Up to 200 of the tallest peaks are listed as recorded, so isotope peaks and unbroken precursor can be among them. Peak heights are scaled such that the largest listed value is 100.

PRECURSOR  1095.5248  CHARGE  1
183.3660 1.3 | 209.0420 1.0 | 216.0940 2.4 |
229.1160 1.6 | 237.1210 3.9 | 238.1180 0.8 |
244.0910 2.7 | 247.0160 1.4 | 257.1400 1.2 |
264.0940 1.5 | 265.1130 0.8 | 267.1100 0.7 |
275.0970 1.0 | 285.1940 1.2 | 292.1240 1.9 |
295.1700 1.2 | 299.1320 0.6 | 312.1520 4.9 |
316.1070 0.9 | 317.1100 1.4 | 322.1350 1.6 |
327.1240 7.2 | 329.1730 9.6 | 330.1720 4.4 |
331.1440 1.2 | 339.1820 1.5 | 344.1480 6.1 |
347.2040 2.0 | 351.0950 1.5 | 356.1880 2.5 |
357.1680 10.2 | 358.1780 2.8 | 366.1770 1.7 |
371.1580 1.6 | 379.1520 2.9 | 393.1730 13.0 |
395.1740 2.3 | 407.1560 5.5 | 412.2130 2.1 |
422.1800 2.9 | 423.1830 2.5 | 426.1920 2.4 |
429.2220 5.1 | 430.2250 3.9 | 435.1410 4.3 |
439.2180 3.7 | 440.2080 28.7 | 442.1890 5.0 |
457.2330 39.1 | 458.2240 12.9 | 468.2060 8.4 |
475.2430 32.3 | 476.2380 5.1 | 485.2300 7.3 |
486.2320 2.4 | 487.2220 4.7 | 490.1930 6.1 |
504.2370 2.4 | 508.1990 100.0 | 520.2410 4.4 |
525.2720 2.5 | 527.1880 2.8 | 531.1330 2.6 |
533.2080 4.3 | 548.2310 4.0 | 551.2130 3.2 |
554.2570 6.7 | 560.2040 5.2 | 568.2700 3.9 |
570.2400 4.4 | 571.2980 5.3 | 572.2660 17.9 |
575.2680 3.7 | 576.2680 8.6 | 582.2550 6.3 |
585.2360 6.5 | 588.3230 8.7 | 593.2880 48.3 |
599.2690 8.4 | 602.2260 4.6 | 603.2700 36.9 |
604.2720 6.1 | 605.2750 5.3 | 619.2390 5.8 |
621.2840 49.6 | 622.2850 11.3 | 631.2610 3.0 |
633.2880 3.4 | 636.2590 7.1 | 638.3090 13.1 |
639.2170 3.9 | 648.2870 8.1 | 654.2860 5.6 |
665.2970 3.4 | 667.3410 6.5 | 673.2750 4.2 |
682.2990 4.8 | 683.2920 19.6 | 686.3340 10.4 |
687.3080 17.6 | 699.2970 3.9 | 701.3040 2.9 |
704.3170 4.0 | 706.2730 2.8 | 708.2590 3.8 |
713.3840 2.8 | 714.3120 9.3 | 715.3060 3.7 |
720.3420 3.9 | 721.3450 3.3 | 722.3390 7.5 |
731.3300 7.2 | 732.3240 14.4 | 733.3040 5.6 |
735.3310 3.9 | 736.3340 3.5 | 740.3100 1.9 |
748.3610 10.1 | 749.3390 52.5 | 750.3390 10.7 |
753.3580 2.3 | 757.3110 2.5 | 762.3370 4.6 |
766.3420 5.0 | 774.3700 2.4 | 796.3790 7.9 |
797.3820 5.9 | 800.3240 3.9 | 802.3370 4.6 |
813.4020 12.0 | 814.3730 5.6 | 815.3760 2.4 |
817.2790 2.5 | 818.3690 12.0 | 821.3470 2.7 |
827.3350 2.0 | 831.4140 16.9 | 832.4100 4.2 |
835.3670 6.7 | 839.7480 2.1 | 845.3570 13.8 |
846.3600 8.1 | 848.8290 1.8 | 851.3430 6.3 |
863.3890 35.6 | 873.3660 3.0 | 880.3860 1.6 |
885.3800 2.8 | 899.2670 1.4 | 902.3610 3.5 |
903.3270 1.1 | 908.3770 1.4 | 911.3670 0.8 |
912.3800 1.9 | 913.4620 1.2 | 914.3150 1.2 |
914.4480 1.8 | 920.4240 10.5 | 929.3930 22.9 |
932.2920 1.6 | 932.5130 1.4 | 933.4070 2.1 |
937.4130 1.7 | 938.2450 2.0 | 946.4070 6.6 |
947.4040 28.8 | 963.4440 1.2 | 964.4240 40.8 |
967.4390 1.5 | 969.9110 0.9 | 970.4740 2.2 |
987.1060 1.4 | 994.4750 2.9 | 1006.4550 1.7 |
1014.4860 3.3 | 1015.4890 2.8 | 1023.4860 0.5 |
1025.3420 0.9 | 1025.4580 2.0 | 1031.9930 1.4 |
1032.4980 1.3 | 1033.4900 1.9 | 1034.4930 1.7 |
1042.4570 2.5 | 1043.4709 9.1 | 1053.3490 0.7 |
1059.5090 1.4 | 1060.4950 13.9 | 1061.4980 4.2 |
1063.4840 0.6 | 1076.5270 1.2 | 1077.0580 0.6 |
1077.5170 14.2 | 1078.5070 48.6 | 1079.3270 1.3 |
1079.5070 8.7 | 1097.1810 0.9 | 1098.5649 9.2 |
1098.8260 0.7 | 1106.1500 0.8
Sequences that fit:
* TYQDIQNTI (prob. 99%)
Intensity explained: 57%
Bond coverage: 8 of 8
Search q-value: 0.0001
Assignments: 216.0940: int. NT | 229.1160: int. DI | 237.1210: a2 | 244.0910: int. QD | 265.1130: b2 | 292.1240: int. YQ | 329.1730: y3-H2O | 330.1720: y3-H2O isotope | 344.1480: int. QNT | 356.1880: int. IQN | 357.1680: int. QDI | 358.1780: int. QDI isotope | 393.1730: b3 | 407.1560: int. YQD | 457.2330: y4-H2O | 458.2240: y4-NH3 | 475.2430: y4 | 476.2380: y4 isotope | 485.2300: int. QDIQ | 486.2320: int. QDIQ isotope | 490.1930: b4-H2O | 508.1990: b4 | 520.2410: int. YQDI | 571.2980: y5-NH3 | 588.3230: y5 | 593.2880: a5 | 603.2700: b5-H2O | 604.2720: b5-H2O isotope | 621.2840: b5 | 622.2850: b5 isotope | 686.3340: y6-NH3 | 721.3450: a6 | 731.3300: b6-H2O | 732.3240: b6-NH3 | 749.3390: b6 | 750.3390: b6 isotope | 813.4020: y7-H2O | 814.3730: y7-NH3 | 815.3760: y7-NH3 isotope | 831.4140: y7 | 832.4100: y7 isotope | 845.3570: b7-H2O | 846.3600: b7-H2O isotope | 863.3890: b7 | 946.4070: b8-H2O | 947.4040: b8-NH3 | 964.4240: b8 | 994.4750: y8 | 1077.5170: precursor-H2O | 1078.5070: precursor-NH3 | 1079.5070: precursor-NH3 isotope

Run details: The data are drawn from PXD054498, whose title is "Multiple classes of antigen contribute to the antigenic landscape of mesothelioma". The specimen is from Homo sapiens. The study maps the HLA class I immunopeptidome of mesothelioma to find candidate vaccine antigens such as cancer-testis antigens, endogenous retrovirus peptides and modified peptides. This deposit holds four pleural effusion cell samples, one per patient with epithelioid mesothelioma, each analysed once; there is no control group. The peptides under study were measured in the absence of a protease digestion step. The instrument was Bruker Daltonics timsTOF series.